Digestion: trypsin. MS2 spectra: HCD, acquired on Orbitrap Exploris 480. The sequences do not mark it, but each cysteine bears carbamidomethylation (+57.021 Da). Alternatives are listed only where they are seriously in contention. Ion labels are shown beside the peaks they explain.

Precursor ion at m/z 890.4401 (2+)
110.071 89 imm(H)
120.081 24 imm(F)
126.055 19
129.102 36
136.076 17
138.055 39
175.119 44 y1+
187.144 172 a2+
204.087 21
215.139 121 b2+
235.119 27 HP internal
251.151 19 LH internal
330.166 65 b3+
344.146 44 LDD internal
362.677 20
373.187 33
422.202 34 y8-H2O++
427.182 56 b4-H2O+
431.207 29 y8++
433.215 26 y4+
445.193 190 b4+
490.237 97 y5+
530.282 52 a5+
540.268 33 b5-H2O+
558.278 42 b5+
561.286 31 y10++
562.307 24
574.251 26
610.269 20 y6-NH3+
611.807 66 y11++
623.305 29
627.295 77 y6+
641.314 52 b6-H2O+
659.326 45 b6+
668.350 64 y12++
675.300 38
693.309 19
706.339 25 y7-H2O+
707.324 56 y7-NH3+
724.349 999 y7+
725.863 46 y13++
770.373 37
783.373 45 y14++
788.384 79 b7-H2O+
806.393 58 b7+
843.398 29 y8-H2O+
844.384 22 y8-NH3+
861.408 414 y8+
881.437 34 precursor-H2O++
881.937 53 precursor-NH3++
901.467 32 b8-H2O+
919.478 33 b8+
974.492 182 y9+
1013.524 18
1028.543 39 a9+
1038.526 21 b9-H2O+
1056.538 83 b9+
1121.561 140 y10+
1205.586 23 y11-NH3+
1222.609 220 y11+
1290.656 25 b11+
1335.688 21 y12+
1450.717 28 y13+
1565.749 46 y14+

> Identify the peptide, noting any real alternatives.
TLDDITFLHPHGGNSR (very high, 99%)

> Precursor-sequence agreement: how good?
Calculated m/z: 890.4423; error: -2.4 ppm.

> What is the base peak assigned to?
Peak at m/z 724.349, assigned y7+: the last 7 residues (PHGGNSR), charge 1+.

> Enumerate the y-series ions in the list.
y1, y4, y5, y6, y7, y8, y9, y10, y11, y12, y13 and y14.